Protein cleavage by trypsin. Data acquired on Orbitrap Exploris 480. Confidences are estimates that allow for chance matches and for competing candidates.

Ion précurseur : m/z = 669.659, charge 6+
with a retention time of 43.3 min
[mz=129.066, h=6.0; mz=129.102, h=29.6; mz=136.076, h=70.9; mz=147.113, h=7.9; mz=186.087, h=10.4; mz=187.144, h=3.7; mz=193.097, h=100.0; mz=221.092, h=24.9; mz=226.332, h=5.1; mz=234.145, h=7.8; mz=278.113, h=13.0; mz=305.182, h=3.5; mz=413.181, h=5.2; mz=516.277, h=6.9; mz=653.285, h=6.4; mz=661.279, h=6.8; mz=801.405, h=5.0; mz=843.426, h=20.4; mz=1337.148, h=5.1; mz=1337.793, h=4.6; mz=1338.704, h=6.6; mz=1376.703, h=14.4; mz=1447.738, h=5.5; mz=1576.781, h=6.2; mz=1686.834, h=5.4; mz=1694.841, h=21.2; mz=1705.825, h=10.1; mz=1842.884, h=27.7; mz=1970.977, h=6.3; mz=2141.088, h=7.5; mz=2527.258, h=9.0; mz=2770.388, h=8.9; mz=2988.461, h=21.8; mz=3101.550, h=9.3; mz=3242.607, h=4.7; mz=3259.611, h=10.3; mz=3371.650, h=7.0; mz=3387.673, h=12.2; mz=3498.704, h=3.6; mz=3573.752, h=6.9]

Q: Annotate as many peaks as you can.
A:
147.113 y1 +K
234.145 y2 +S
305.182 y3 +A
516.277 y5 +PN
1376.703 y13
1447.738 y14 +A
1576.781 y15 +E
1705.825 y16 +E
1842.884 y17 +H
1970.977 y18 +K
2141.088 y20 +GI
2527.258 y24
2770.388 y26 +DK
2988.461 y28 +SM
3101.550 y29 +L
3259.611 y31 +GT
3387.673 y33 +GA
221.092 b2 +GY
278.113 b3 +G
129.102 y1-18
3242.607 y31-17
3498.704 y34-17
193.097 a2
129.066 int GA
186.087 int GQ
136.076 immonium Y

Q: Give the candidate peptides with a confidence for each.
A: GYGYGQGAGTLSMDKGESLGIKHEEAPGHRPTTNPNASK
Chance of being right: 0.99

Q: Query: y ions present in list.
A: y1, y2, y3, y5, y13, y14, y15, y16, y17, y18, y20, y24, y26, y28, y29, y31 and y33.